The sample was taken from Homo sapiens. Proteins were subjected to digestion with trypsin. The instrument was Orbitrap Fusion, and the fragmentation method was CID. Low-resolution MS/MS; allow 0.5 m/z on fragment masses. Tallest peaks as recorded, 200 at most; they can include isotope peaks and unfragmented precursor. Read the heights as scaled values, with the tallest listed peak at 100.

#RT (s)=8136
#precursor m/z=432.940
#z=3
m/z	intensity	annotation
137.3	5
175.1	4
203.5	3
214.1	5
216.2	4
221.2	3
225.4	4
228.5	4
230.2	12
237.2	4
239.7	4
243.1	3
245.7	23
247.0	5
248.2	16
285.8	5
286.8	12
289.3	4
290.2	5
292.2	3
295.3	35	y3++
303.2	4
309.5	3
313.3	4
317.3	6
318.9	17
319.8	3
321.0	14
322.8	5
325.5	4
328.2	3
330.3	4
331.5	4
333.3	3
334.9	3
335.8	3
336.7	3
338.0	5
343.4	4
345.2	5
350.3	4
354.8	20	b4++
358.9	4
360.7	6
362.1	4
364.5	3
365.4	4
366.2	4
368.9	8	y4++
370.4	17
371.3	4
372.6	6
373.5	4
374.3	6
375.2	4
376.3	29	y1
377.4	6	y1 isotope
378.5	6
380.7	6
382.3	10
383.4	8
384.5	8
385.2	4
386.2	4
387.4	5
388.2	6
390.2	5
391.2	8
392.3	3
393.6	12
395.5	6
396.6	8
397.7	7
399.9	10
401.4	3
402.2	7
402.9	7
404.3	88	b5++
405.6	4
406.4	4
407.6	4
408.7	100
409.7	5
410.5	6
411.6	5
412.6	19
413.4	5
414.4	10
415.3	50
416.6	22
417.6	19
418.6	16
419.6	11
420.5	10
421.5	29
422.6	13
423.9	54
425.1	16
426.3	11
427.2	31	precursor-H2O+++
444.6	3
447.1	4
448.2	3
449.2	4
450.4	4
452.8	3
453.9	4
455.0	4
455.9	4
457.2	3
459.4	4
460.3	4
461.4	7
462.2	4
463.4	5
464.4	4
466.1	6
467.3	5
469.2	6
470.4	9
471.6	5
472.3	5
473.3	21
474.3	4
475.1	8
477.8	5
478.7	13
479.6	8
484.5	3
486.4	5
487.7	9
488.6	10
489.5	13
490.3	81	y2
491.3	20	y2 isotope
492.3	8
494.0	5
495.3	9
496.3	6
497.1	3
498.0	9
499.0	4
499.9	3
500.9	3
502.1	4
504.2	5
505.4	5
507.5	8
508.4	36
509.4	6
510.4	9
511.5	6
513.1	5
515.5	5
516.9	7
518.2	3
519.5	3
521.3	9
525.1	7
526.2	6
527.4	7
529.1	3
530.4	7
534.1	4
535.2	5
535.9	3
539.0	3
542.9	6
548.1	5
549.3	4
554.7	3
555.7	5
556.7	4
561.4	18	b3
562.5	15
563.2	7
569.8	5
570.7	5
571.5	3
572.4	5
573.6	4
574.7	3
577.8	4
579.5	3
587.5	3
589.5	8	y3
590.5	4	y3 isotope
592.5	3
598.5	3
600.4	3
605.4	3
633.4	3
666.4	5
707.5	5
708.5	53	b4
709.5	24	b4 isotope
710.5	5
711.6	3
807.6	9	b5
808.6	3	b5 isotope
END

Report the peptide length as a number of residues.
Residues: 7.

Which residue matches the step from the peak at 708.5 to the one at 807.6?
With a residue mass of 99.1, valine (V) matches the gap of 99.1.

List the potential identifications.
(tmt)-AFLFVNK(tmt) 0.95

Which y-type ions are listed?
y1, y2, y3 and y4.

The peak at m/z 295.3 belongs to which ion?
The signal at m/z 295.3 is annotated y3++: the last 3 residues (VNK), charge 2+.